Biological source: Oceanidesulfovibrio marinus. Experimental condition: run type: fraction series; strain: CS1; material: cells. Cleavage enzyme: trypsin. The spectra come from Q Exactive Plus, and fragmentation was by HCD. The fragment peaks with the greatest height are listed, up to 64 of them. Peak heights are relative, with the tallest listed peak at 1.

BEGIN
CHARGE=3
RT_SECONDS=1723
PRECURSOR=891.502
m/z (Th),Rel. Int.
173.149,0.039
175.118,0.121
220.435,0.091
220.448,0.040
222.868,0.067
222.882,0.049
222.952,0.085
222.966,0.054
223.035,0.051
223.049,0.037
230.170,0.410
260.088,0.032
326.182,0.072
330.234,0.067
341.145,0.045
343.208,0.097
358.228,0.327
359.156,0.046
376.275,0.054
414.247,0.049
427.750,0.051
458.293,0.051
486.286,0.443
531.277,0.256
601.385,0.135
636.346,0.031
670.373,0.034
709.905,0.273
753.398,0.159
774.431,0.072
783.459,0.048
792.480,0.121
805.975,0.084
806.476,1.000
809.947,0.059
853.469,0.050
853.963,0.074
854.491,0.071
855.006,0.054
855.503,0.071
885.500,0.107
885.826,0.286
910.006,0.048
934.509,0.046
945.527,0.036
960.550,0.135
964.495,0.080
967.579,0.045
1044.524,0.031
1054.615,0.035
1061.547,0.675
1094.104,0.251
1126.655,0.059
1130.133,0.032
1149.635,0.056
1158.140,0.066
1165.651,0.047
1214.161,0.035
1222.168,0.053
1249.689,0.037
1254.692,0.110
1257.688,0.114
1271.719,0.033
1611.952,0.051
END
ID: (+229.16)-QQPSLALSAEK(+229.16)PPNPQNAPAR - firm, 99%
Molecular formula: C111[13C]8H196N32[15N]2O35
Monoisotopic mass: 2671.4811 Da
Intensity explained: 81%
Bonds covered: 16 of 20
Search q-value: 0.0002
Marked peaks: 175.118 -> y1 +R, 343.208 -> y3 +PA, 414.247 -> y4 +A, 753.398 -> y7 +PQN, 964.495 -> y9 +PN, 1061.547 -> y10 +P, 531.277 -> y10²⁺, 709.905 -> y11²⁺ +K(+229.16), 774.431 -> y12²⁺ +E, 809.947 -> y13²⁺ +A, 853.469 -> y14²⁺ +S, 910.006 -> y15²⁺ +L, 945.527 -> y16²⁺ +A, 1094.104 -> y19²⁺ +PSL, 1158.140 -> y20²⁺ +Q, 358.228 -> b1 +(+229.16)-Q, 486.286 -> b2 +Q, 670.373 -> b4 +PS, 783.459 -> b5 +L, 854.491 -> b6 +A, 967.579 -> b7 +L, 1054.615 -> b8 +S, 1254.692 -> b10 +AE, 1611.952 -> b11 +K(+229.16), 806.476 -> b11²⁺, 855.006 -> b12²⁺ +P, 960.550 -> b14²⁺ +PN, 1130.133 -> b17²⁺ +PQN, 1165.651 -> b18²⁺ +A, 1214.161 -> b19²⁺ +P, 1249.689 -> b20²⁺ +A, 326.182 -> y3-NH3, 1044.524 -> y10-NH3, 1149.635 -> y20-NH3²⁺, 330.234 -> a1, 458.293 -> a2, 885.500 -> prec-H2O³⁺, 885.826 -> prec-NH3³⁺, 230.170 -> tag ion, 853.963 -> y14²⁺ iso1, 855.503 -> b12²⁺ iso1